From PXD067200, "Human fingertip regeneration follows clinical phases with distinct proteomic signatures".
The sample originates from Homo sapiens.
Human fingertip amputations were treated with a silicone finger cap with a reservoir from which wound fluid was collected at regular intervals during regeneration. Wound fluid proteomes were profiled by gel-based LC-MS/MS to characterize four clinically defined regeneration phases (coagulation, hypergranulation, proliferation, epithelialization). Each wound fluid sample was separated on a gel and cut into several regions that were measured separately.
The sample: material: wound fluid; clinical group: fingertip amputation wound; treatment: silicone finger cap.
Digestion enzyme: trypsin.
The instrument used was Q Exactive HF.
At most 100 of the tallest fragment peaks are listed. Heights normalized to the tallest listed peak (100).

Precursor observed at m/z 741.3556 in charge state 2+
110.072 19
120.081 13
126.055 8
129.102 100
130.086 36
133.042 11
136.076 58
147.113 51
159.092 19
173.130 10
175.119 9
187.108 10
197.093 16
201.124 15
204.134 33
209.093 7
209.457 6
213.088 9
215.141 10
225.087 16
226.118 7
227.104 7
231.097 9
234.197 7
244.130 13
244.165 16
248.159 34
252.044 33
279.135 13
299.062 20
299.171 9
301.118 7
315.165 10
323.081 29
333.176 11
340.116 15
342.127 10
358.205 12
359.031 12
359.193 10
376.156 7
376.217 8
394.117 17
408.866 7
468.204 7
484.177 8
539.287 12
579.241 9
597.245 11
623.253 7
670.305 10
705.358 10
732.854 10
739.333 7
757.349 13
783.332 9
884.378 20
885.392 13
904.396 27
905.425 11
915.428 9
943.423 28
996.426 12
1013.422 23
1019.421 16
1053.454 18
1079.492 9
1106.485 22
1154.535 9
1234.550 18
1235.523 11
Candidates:
- [+26.0157]-SRAEAESWYQTK (0.55)
Interpreted peaks:
| m/z | ion |
|---|---|
| 129.102 | y1-H2O |
| 130.086 | y1-NH3 |
| 136.076 | imm(Y) |
| 147.113 | y1 |
| 159.092 | imm(W) |
| 248.159 | y2 |
| 358.205 | y3-H2O |
| 359.193 | y3-NH3 |
| 376.217 | y3 |
| 539.287 | y4 |
| 670.305 | b6 |
| 732.854 | precursor-NH3++ |
| 739.333 | b7-H2O |
| 757.349 | b7 |
| 915.428 | a8 |
| 943.423 | b8 |
| 1106.485 | b9 |
| 1234.550 | b10 |